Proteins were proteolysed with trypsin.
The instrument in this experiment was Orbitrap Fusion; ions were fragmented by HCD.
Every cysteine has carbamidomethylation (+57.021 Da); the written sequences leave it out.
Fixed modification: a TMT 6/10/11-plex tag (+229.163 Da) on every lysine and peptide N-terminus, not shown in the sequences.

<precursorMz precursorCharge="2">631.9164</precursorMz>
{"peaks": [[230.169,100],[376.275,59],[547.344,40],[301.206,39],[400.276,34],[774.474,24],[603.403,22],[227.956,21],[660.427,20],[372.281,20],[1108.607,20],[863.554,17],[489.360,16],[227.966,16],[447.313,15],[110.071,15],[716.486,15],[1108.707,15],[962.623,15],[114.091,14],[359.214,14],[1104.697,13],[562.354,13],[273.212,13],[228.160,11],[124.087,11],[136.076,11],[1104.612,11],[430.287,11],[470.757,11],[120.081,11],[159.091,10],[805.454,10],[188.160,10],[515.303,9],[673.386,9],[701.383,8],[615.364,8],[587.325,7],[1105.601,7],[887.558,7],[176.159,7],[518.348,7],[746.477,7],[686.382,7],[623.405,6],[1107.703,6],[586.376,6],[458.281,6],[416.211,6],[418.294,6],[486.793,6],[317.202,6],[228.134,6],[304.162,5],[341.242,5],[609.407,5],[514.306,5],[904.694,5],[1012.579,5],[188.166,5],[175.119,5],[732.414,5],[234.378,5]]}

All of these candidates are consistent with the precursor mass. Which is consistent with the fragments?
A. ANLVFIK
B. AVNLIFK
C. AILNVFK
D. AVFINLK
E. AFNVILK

The answer is D, AVFINLK.

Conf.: 99%
What each peak is:
120.08	imm. F
228.13	internal IN
230.17	cleaved tag
273.21	a(1)
301.21	b(1)
372.28	a(2)
376.28	y(1)
400.28	b(2)
489.36	y(2)
547.34	b(3)
586.38	y(3)-NH3
603.40	y(3)
623.41	p-NH3++
660.43	b(4)
716.49	y(4)
746.48	a(5)
774.47	b(5)
863.55	y(5)
887.56	b(6)
962.62	y(6)